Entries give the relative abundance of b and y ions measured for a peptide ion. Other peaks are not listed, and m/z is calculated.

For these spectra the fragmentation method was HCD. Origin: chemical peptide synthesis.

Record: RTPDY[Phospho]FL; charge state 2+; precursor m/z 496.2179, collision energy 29
132.102 38 y_1
258.156 18 b_2
279.170 18 y_2
357.136 6 b_5^2+
470.236 65 b_4
713.265 100 b_5
734.280 1 y_5
860.334 76 b_6

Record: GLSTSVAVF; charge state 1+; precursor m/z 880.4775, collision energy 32
166.086 19 y_1
171.113 78 b_2
258.145 100 b_3
265.155 23 y_2
359.193 44 b_4
446.225 38 b_5
545.293 19 b_6
616.330 23 b_7
715.398 6 b_8

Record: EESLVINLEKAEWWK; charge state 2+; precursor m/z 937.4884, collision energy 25
147.113 18 y_1
259.092 12 b_2
333.192 42 y_2
346.124 24 b_3
459.209 36 b_4
519.271 34 y_3
558.277 50 b_5
602.311 4 y_9^2+
648.314 13 y_4
658.854 17 y_10^2+
671.361 14 b_6
708.388 24 y_11^2+
719.351 19 y_5
764.930 17 y_12^2+
771.396 4 b_13^2+
785.404 8 b_7
808.446 55 y_13^2+
847.446 22 y_6
864.436 6 b_14^2+
872.967 12 y_14^2+
898.488 11 b_8
976.489 34 y_7
1027.531 9 b_9
1089.573 22 y_8
1155.626 2 b_10
1203.616 78 y_9
1226.663 7 b_11
1316.700 100 y_10
1355.705 25 b_12
1415.768 30 y_11
1528.852 3 y_12
1541.785 20 b_13
1615.884 5 y_13
1727.864 6 b_14

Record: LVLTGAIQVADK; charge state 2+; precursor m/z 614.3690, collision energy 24
147.113 2 y_1
213.160 79 b_2
262.140 5 y_2
326.244 18 b_3
333.177 6 y_3
427.292 14 b_4
432.245 5 y_4
451.751 3 y_9^2+
484.313 2 b_5
508.293 44 y_10^2+
555.350 4 b_6
557.827 3 y_11^2+
560.304 10 y_5
668.434 3 b_7
673.388 12 y_6
744.425 9 y_7
796.493 2 b_8
801.446 60 y_8
895.561 2 b_9
902.494 74 y_9
966.598 1 b_10
1015.578 100 y_10
1114.647 4 y_11

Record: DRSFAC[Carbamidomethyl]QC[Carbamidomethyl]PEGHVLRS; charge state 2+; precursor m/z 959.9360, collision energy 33
272.135 7 b_2
359.167 4 b_3
375.235 6 y_3
611.362 5 y_5
668.384 30 y_6
723.288 35 b_12^2+
772.822 16 b_13^2+
829.364 8 b_14^2+
865.362 5 b_7
894.479 21 y_8
902.422 100 y_15^2+
907.415 28 b_15^2+
1025.393 9 b_8
1054.510 11 y_9
1182.568 6 y_10
1251.488 11 b_10
1308.510 7 b_11
1342.599 5 y_11
1413.636 4 y_12

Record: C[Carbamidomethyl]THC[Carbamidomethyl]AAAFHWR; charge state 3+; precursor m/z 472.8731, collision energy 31
175.119 47 y_1
249.632 67 y_3^2+
262.086 4 b_2
280.091 11 b_4^2+
315.610 18 b_5^2+
323.166 32 y_4^2+
351.128 15 b_6^2+
358.685 15 y_5^2+
361.198 73 y_2
386.647 2 b_7^2+
394.204 8 y_6^2+
399.145 13 b_3
429.722 5 y_7^2+
498.257 100 y_3
509.737 29 y_8^2+
559.175 13 b_4
578.267 53 y_9^2+
628.791 10 y_10^2+
630.212 22 b_5
645.326 70 y_4
701.249 34 b_6
716.363 47 y_5
772.286 40 b_7
787.400 29 y_6
858.437 22 y_7
919.355 8 b_8
1018.468 20 y_8

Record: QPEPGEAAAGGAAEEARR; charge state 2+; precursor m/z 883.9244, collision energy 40
175.119 100 y_1
226.119 15 b_2
331.220 3 y_2
355.161 73 b_3
402.257 19 y_3
452.214 4 b_4
458.733 5 y_9^2+
494.252 8 y_10^2+
529.771 7 y_11^2+
531.300 11 y_4
565.289 22 y_12^2+
629.810 3 y_13^2+
638.278 1 b_6
658.321 4 y_14^2+
660.342 3 y_5
706.847 85 y_15^2+
731.379 4 y_6
771.369 8 y_16^2+
796.869 17 b_17^2+
802.417 3 y_7
819.895 7 y_17^2+
859.438 4 y_8
916.460 12 y_9
987.497 11 y_10
1058.534 10 y_11
1129.571 11 y_12
1258.613 2 y_13
1315.635 3 y_14
1412.688 12 y_15
1541.730 2 y_16
1592.730 1 b_17

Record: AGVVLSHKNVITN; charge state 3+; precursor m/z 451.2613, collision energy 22
129.066 16 b_2
133.061 21 y_1
228.134 15 b_3
234.108 18 y_2
327.203 4 b_4
347.193 3 y_3
413.233 3 y_7^2+
440.287 1 b_5
446.261 3 y_4
453.761 2 b_9^2+
456.749 9 y_8^2+
503.296 7 b_10^2+
513.291 27 y_9^2+
559.838 9 b_11^2+
562.825 90 y_10^2+
610.362 10 b_12^2+
612.359 53 y_11^2+
640.870 100 y_12^2+
688.399 2 y_6
792.473 3 b_8
825.458 1 y_7
912.490 4 y_8
1025.574 1 y_9

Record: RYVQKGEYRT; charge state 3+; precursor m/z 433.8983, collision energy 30
120.066 5 y_1
276.167 2 y_2
320.172 18 b_2
366.711 6 b_6^2+
377.198 7 y_6^2+
419.240 56 b_3
431.233 3 b_7^2+
439.230 30 y_3
547.299 50 b_4
568.273 14 y_4
572.293 2 y_9^2+
625.294 100 y_5
675.394 7 b_5
753.389 20 y_6
881.448 2 y_7

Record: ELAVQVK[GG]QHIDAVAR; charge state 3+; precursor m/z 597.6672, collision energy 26
175.119 7 y_1
243.134 21 b_2
246.156 3 y_2
314.171 19 b_3
391.219 4 y_7^2+
413.239 7 b_4
416.262 4 y_4
455.249 8 y_8^2+
531.289 17 y_5
576.318 48 y_9^2+
625.852 78 y_10^2+
640.366 4 b_6
644.373 7 y_6
689.881 97 y_11^2+
739.415 65 y_12^2+
774.934 100 y_13^2+
781.432 10 y_7
909.490 5 y_8
1151.628 2 y_9